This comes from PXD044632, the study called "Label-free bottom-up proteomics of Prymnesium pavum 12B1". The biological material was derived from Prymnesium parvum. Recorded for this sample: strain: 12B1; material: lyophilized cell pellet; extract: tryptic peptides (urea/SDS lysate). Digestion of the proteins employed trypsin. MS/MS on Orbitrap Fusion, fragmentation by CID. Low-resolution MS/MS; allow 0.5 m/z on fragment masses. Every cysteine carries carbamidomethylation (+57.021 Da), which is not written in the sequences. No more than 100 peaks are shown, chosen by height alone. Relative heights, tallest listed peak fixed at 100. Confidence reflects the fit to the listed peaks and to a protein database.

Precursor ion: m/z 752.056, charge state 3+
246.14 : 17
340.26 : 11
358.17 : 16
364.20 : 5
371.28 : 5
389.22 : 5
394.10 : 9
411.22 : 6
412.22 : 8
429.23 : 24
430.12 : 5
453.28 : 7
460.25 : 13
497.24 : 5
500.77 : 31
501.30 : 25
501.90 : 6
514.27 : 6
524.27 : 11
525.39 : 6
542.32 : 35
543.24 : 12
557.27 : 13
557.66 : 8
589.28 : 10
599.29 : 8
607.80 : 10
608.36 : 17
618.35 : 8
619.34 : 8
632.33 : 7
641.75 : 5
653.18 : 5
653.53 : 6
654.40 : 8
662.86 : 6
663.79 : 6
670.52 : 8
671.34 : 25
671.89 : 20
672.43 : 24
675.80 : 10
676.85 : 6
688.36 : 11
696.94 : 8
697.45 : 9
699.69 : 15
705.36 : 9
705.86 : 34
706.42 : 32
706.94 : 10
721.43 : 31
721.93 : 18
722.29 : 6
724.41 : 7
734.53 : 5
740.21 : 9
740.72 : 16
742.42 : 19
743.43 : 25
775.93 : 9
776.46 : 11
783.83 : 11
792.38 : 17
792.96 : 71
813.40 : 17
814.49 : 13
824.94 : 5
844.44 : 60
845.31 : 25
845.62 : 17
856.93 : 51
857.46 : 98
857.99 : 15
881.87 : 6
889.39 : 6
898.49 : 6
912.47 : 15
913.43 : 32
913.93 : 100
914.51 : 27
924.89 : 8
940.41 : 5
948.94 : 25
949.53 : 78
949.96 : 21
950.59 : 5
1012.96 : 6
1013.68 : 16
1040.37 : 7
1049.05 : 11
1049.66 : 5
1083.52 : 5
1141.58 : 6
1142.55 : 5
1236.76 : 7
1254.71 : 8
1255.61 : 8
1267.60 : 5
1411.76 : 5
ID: ASAQALEAAVQTLRPDGDVDVK
Match confidence: 0.99
Next best: none
Molecular formula: C95H160N28O35
Share of listed intensity explained: 47%
Bonds covered: 16 of 21
Protein: monogalactosyldiacylglycerol synthase (AB1Y20_018866, A0AB34JPV9)
Protein positions: 47-68
Measured neutral mass: 2253.146 Da
Fragment ions: y17++ (913.93), y8 (844.44), y16++ (856.93), b6 (542.32), b14++ (705.86), y13++ (721.43), y9++ (500.77), b7 (671.34), y18++ (948.94), y8 13C (845.31), b5 (429.23), y12++ (671.89), b8 (742.42), y2 (246.14), y15++ (792.38), b9 (813.40), b4 (358.17), y20+++ (699.69), b10 (912.47), y5-H2O or y10++ (557.27), y4 (460.25), b6 13C (543.24), b6-H2O (524.27), b4-H2O (340.26), y20++ (1049.05), y11++ (607.80), y19+++ (675.80), b14-H2O++ (696.94), b13 (1254.71), b5-NH3 (412.22), b7-NH3 (654.40), y6 (632.33), b8-H2O (724.41), b13-H2O (1236.76), b5-H2O (411.22), b12 (1141.58), y12-H2O++ (662.86), b5 13C (430.12), b12 13C (1142.55)